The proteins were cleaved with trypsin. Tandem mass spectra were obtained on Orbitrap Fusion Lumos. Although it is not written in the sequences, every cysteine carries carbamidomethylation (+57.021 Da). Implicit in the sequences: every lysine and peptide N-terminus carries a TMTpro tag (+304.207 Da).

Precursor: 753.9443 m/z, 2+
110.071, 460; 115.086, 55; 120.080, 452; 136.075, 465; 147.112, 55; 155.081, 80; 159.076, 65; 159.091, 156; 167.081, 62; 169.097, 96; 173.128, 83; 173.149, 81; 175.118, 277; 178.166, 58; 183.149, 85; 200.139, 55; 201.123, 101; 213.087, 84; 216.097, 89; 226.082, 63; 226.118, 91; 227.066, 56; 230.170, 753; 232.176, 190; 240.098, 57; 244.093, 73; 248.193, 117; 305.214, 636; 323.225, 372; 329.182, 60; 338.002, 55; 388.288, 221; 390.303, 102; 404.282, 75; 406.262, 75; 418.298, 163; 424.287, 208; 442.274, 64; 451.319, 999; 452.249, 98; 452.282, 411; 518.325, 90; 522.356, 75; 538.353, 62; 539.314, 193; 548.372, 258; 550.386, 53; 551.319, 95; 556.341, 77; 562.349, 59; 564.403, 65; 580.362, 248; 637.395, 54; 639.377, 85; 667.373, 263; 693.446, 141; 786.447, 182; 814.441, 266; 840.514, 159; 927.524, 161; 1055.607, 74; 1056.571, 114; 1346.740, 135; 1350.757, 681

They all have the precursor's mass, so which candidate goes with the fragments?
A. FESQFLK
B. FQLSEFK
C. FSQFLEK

C, FSQFLEK. Matched b and y ions stand at 5 for A, 4 for B and 11 for C.

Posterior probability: 0.99
Ions assigned:
  120.080 immonium F
  305.214 whole tag
  424.287 a1
  451.319 y1
  452.282 b1
  539.314 b2
  562.349 y2-H2O
  580.362 y2
  639.377 a3
  667.373 b3
  693.446 y3
  786.447 a4
  814.441 b4
  840.514 y4
  927.524 b5
  1055.607 y6
  1056.571 b6